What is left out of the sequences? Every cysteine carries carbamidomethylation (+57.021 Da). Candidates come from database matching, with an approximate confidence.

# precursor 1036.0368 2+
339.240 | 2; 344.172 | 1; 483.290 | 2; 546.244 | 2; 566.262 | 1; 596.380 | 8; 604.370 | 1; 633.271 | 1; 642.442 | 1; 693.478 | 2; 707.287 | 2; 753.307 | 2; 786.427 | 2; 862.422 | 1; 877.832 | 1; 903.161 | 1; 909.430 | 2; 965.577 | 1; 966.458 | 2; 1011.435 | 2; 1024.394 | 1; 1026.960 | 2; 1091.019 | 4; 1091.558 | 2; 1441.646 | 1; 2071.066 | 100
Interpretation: SGKPIIGIAQTGSDISPCNR (0.45) or SGKPIIGIAQTGSDLSPCNR (0.45)
Measured neutral mass: 2070.059 Da
Annotation under the best match: b_5 at 483.290, y_4 at 546.244, b_6 at 596.380, y_5 at 633.271, b_10 at 965.577, p at 2071.066

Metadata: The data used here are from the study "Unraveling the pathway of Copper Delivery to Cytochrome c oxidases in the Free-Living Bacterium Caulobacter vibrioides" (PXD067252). This one is from Caulobacter vibrioides NA1000. Conditions of this sample: strain: NA1000; material: whole cells. Proteolytic enzyme: trypsin. Instrument | timsTOF Pro.